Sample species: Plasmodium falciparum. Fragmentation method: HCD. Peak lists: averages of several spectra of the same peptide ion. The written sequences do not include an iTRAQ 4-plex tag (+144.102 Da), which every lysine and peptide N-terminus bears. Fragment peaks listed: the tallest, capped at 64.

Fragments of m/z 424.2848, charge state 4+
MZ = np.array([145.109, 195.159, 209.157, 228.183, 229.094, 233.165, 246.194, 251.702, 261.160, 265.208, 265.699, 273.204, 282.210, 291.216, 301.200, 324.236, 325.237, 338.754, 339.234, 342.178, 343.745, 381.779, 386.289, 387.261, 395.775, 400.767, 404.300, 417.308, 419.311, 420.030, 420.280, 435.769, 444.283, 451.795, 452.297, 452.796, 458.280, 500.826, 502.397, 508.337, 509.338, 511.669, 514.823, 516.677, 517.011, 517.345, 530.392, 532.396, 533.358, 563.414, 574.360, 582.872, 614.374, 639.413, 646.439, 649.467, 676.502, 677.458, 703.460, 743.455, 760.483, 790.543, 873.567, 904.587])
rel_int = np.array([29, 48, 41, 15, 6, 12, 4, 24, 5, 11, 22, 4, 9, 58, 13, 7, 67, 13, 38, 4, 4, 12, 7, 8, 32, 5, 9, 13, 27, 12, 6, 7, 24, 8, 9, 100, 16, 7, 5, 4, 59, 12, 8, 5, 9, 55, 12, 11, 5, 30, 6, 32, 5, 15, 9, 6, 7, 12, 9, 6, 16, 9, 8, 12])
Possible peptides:
#1 KIFINNIKK 0.99
Calculated mass: 1693.1102 Da
Intensity explained: 59%
Backbone bonds with an ion: 8 of 8
Protein's organism: Plasmodium falciparum
Fragment annotation:
b5(2+): 452.796
y6(2+): 509.338
y1: 291.216
b1(2+): 209.157
b3(2+): 339.234
y7(2+): 582.872
b4(2+): 395.775
y2: 563.414
cleaved tag: 145.109
b5-NH3(2+): 444.283
b2(2+): 265.699
y8(2+): 639.413
b1: 417.308
y3(2+): 338.754
b5: 904.587
b3: 677.458
internal-IF-CO: 233.165
b2: 530.392
precursor-NH3(4+): 420.030
b4: 790.543
y2(2+): 282.210
b4-NH3(2+): 387.261
internal-IK: 386.289
y3: 676.502
y7-NH3(2+): 574.360
precursor-NH3(4+) M+1: 420.280
internal-NN: 229.094
a3: 649.467
a2: 502.397
internal-IF: 261.160
internal-NNIK: 614.374
internal-INN: 342.178
y1-H2O: 273.204